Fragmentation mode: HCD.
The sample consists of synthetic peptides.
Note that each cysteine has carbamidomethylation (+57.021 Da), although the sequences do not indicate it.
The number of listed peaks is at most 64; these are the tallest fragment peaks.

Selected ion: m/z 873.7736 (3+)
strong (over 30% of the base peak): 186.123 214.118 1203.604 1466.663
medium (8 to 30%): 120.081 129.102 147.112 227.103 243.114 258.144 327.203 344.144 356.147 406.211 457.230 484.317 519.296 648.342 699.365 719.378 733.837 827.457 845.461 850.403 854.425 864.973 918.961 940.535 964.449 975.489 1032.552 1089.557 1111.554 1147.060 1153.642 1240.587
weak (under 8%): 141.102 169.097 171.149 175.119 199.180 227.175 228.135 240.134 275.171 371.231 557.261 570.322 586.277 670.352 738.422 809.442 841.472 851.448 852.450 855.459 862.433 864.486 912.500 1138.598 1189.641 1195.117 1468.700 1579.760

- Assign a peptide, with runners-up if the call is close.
  - NVLDDILEKLPEEFNMAEIMQK: 99%

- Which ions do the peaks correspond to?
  {"147.11": "y1 +K", "275.17": "y2 +Q", "406.21": "y3 +M", "519.30": "y4 +I", "648.34": "y5 +E", "719.38": "y6 +A", "850.40": "y7 +M", "964.45": "y8 +N", "1240.59": "y10 +EF", "1466.66": "y12 +PE", "733.84": "y12++", "1579.76": "y13 +L", "854.43": "y14++ +K", "918.96": "y15++ +E", "975.49": "y16++ +L", "1089.56": "y18++ +DI", "1147.06": "y19++ +D", "1203.60": "y20++ +L", "214.12": "b2 +NV", "327.20": "b3 +L", "557.26": "b5 +DD", "670.35": "b6 +I", "1153.64": "b10", "129.10": "y1-H2O", "258.14": "y2-NH3", "186.12": "a2", "199.18": "internal IL-CO", "227.10": "internal PE", "227.18": "internal IL", "344.14": "internal LDD", "356.15": "internal PEE", "371.23": "internal LEK", "457.23": "internal LDDI", "484.32": "internal ILEK", "120.08": "Imm-F"}

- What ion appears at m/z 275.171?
  m/z 275.171 is identified as y2, representing the last 2 residues (QK), charge 1+.

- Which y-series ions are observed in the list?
  y1, y2, y3, y4, y5, y6, y7, y8, y10, y12, y13, y14, y15, y16, y18, y19 and y20.

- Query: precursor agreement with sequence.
  The calculated m/z is 873.7730, so the error is +0.7 ppm.